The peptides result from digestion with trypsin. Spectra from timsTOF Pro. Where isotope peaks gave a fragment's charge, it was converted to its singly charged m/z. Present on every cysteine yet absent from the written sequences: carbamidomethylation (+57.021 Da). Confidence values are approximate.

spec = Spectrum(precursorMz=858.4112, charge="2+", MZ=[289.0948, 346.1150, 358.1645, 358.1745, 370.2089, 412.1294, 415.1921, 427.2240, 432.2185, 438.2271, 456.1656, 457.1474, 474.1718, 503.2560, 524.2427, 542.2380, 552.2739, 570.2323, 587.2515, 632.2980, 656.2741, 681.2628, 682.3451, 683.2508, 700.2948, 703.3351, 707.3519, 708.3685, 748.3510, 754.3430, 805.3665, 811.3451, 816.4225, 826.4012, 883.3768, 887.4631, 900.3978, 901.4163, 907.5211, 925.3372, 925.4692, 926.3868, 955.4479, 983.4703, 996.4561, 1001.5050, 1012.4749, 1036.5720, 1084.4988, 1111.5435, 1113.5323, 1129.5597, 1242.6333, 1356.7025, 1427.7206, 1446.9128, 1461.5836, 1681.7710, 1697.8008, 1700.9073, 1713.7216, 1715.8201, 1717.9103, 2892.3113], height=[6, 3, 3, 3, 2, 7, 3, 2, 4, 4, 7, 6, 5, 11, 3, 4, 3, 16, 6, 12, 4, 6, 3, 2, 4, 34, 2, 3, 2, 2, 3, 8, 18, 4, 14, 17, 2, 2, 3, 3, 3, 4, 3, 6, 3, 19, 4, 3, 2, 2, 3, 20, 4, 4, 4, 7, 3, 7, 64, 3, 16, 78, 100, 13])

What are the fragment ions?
[(432.2185, "y3 +EQR"), (503.2560, "y4 +A"), (632.2980, "y5 +E"), (703.3351, "y6 +A"), (816.4225, "y7 +I"), (887.4631, "y8 +A"), (1001.5050, "y9 +N"), (1129.5597, "y10 +Q"), (1242.6333, "y11 +L"), (1356.7025, "y12 +N"), (1427.7206, "y13 +A"), (289.0948, "b2 +QC"), (474.1718, "b4 +AN"), (587.2515, "b5 +L"), (900.3978, "b8 +QNA"), (1084.4988, "b10 +IA"), (415.1921, "y3-NH3"), (1111.5435, "y10-H2O"), (456.1656, "b4-H2O"), (457.1474, "b4-NH3"), (570.2323, "b5-NH3"), (811.3451, "b7-H2O"), (883.3768, "b8-NH3"), (996.4561, "b9-NH3"), (346.1150, "internal CAN"), (370.2089, "internal NAIA")]

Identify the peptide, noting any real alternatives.
QCANLQNAIAEAEQR - 0.99

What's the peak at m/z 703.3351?
The annotation at m/z 703.3351 is y6, which stands for the last 6 residues (AEAEQR), charge 1+.

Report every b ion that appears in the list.
b2, b4, b5, b8 and b10.

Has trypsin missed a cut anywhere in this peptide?
Missed sites: 0.

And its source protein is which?
Keratin, type II cytoskeletal 5 (Krt5, Q922U2), residues 400 to 414.